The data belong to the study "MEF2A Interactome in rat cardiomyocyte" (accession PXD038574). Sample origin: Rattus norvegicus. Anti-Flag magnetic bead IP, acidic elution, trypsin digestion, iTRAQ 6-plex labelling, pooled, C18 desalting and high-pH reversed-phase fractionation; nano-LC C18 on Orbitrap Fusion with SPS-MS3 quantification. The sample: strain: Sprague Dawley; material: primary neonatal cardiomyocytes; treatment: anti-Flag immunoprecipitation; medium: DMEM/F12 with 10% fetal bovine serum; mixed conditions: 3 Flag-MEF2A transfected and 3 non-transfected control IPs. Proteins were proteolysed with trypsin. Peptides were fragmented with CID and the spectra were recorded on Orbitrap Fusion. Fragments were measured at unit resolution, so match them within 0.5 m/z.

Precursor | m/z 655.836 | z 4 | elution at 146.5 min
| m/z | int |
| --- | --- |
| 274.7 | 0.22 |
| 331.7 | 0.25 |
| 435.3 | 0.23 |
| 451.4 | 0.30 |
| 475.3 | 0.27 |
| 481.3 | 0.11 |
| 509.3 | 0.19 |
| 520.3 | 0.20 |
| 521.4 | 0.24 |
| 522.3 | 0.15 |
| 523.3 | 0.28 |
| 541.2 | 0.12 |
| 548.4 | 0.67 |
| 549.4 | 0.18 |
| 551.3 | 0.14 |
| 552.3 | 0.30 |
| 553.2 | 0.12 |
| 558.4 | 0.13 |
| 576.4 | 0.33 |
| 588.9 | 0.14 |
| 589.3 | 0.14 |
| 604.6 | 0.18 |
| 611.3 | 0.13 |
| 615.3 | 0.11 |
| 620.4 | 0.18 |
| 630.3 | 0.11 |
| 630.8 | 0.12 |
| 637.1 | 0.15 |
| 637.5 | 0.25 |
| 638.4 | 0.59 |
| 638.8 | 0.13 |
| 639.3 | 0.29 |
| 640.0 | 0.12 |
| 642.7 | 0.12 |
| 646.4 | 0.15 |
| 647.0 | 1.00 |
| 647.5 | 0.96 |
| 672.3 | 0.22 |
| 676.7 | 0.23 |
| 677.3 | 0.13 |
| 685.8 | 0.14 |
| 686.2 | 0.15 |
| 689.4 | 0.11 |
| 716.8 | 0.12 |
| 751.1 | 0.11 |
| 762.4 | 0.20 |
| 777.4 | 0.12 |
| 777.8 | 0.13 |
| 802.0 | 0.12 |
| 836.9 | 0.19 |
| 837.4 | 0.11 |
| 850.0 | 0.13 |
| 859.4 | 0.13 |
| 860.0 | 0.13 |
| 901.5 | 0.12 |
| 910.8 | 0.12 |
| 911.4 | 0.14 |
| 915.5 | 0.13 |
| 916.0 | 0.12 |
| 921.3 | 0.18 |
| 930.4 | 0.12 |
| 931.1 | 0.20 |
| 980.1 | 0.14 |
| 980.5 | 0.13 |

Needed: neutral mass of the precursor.
By the relation M = (m/z − 1.00728) × 4, M is 2619.315 Da.

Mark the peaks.
451.4 -> y1 +K[+304.2054], 548.4 -> y2 +P, 672.3 -> y8(2+), 836.9 -> y11(2+) +DTL, 901.5 -> y12(2+) +E, 475.3 -> b2 +[+304.2054]-GI, 576.4 -> b3 +T, 762.4 -> b4 +W, 777.4 -> b11(2+), 915.5 -> b13(2+) +YL, 980.1 -> b14(2+) +E, 558.4 -> b3-H2O, 549.4 -> y2 isotope

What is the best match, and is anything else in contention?
[+304.2054]-GITWGEDTLM[+15.9949]EYLENPK[+304.2054]
Confidence: confident
Runners-up: none close

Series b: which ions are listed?
b2, b3, b4, b11, b13 and b14.

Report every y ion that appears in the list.
y1, y2, y8, y11 and y12.